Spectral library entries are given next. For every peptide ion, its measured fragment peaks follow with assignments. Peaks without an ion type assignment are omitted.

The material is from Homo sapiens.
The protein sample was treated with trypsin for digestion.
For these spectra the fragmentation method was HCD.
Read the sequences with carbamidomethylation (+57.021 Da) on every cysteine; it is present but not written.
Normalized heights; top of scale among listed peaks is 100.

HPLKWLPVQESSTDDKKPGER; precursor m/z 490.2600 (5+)
101.072 : 23 imm(Q)
102.056 : 50 imm(E)
110.072 : 100 imm(H)
158.093 : 10 y1-NH3
159.092 : 10 imm(W)
175.119 : 87 y1
235.120 : 15 b2
325.187 : 9 internal PVQ
330.191 : 19 b3-H2O
388.236 : 9 b6++
415.232 : 11 y7++
458.236 : 90 y4
472.743 : 13 y8++
486.297 : 15 b8++
566.785 : 14 y10++
567.283 : 14 y10++ 13C
586.329 : 24 y5
610.297 : 11 y11++
714.422 : 10 y6
Match probability: 0.99